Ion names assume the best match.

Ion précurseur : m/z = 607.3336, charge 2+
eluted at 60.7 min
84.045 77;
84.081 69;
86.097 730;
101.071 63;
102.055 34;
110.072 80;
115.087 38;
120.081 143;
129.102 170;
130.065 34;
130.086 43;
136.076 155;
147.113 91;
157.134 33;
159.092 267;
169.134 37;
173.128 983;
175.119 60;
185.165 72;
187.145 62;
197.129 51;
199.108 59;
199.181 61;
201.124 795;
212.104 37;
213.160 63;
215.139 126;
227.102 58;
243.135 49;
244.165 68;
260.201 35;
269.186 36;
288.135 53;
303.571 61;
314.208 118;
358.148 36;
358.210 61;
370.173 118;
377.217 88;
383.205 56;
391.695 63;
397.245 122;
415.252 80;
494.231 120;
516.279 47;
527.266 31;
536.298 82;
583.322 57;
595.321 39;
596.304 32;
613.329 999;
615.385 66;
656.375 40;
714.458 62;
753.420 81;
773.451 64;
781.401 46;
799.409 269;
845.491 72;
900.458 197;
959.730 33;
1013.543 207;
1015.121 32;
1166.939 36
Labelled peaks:
  147.113 y(1)
  244.165 y(2)
  358.210 y(3)
  516.279 y(5)
  613.329 y(6)
  799.409 y(7)
  900.458 y(8)
  1013.543 y(9)
  201.124 b(2)
  314.208 b(3)
  415.252 b(4)
  129.102 y(1)-H2O
  130.086 y(1)-NH3
  595.321 y(6)-H2O
  596.304 y(6)-NH3
  781.401 y(7)-H2O
  391.695 y(7)-NH3^2+
  397.245 b(4)-H2O
  583.322 b(5)-H2O
  173.128 a(2)
  185.165 int(VL-CO)
  187.145 int(LT-CO)
  197.129 int(LT-H2O)
  212.104 int(NP)
  213.160 int(VL)
  215.139 int(LT)
  288.135 int(TW)
  370.173 int(PGTN)
  84.081 immonium K-NH3
  86.097 immonium L/I
  159.092 immonium W
Best hit: TVLTWPGTNPK
Probability: 0.99
Elemental formula: C56H88N14O16 | Theoretical neutral mass: 1212.6503 Da | Precursor mass error: +2.0 ppm | Bonds covered: 8 of 10

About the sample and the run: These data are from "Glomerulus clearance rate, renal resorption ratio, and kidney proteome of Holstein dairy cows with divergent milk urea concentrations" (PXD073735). Organism of origin: Bos taurus. The sample: strain: German Holstein; material: kidney cortex and medulla; medium: total mixed ration, 15% crude protein. Digestion of the proteins employed trypsin. These spectra were measured on Q Exactive HF.